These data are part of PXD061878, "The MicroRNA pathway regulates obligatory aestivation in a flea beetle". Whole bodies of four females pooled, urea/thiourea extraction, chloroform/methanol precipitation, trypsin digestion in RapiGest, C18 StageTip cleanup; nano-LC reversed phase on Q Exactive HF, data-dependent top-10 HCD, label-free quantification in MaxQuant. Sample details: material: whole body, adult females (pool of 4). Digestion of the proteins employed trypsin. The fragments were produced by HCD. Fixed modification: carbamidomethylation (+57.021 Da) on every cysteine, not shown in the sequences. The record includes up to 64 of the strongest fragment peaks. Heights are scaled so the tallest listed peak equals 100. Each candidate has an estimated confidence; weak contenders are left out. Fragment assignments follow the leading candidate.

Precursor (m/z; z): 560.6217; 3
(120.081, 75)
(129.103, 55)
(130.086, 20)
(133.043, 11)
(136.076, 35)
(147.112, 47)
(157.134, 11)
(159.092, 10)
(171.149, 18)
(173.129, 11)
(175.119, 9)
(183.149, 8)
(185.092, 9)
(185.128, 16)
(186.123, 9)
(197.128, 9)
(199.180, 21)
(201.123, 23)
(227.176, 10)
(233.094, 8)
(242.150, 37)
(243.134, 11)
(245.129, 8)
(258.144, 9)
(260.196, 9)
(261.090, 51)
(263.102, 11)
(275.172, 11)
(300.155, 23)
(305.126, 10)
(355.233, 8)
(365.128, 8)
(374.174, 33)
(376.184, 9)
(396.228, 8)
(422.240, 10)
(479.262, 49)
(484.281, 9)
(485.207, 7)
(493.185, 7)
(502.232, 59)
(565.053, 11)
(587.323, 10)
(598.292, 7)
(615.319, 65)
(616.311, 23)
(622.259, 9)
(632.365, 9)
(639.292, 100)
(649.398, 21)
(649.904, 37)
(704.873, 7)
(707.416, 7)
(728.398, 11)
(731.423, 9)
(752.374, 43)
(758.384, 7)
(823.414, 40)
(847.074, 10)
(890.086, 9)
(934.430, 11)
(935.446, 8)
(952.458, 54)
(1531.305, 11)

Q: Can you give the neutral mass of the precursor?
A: First m/z − 1.00728, then × 3: 1678.843 Da.

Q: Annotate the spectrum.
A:
639.292	y5
120.081	Imm-F
615.319	b5
502.232	b4
129.103	y1-H2O
952.458	y8
261.090	b2
479.262	y4
147.112	y1
752.374	y6
823.414	y7
242.150	IQ internal
374.174	b3
199.180	LI-CO internal
130.086	y1-NH3
185.128	AL internal
243.134	EI internal
157.134	AL-CO internal
275.172	y2
133.043	Imm-C(cam)
728.398	b6
422.240	y3
227.176	LI internal
587.323	a5
258.144	y2-NH3
622.259	y5-NH3
233.094	a2
355.233	IQL internal
365.128	CGF internal
598.292	b5-NH3
493.185	CGFQ internal
485.207	b4-NH3

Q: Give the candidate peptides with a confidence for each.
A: MEIQLIEALCGFQK (99%)

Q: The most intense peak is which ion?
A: The peak at m/z 639.292 is y5: the last 5 residues (CGFQK), charge 1+.

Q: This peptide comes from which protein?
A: DnaJ homolog subfamily A member 1 (PSYICH_LOCUS5665, A0A9P0CVB0), residues 267 to 280.

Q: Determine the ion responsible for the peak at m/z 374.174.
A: The signal at m/z 374.174 corresponds to b3, namely the first 3 residues (MEI), charge 1+.

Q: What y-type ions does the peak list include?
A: y1, y2, y3, y4, y5, y6, y7 and y8.